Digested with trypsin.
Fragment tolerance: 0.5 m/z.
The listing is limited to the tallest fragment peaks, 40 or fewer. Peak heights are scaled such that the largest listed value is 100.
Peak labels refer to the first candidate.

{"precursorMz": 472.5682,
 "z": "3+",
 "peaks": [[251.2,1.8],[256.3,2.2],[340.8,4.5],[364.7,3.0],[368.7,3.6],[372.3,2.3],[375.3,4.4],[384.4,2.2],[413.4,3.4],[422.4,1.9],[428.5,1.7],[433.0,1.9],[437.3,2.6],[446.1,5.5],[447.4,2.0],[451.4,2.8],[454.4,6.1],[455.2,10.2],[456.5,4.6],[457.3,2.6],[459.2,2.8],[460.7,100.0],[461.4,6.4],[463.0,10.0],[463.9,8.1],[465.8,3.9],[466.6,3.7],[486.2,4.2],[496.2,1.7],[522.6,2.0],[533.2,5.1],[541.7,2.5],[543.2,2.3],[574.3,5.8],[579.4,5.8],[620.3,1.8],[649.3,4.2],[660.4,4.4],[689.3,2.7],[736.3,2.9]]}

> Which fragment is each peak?
460.7  y_9++
340.8  b_7++
649.3  y_6
486.2  y_5
465.8  b_9++
368.7  y_7++
736.3  y_7
372.3  y_4
384.4  b_8++
251.2  b_2
496.2  b_5

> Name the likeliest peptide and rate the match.
IHTGSPSSYNPGAK
Certainty: 99%
Runners-up: nothing close

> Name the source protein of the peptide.
Chitin-binding type-2 domain-containing protein (A0A8W8IIW2), residues 53 to 66; number of other genes with the same peptide: 9.

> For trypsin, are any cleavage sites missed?
It has none.

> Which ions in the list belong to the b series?
b2, b5, b7, b8 and b9.